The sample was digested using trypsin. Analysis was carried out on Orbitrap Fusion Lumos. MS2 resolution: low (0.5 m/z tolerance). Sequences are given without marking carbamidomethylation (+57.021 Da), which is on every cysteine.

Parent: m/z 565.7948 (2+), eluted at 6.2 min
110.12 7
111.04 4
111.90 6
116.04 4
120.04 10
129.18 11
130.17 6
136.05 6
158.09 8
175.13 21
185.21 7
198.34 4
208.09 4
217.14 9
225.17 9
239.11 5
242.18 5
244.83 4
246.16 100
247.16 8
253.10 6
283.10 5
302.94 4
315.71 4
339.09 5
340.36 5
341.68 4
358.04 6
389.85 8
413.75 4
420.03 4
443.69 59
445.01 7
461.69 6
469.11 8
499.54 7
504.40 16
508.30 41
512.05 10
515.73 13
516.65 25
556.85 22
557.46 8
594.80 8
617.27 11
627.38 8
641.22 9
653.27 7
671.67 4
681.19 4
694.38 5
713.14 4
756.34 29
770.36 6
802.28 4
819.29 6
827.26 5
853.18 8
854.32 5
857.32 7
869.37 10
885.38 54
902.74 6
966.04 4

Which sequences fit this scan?
DELRLEEAR (near certain)

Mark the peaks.
158.09 y1-NH3 | 175.13 y1 | 217.14 a2 | 246.16 y2 | 443.69 y7^2 or b7^2 | 504.40 y4 | 508.30 y8^2 | 556.85 p-H2O^2 | 617.27 y5 | 627.38 b5 | 756.34 b6 | 869.37 y7-NH3 | 885.38 b7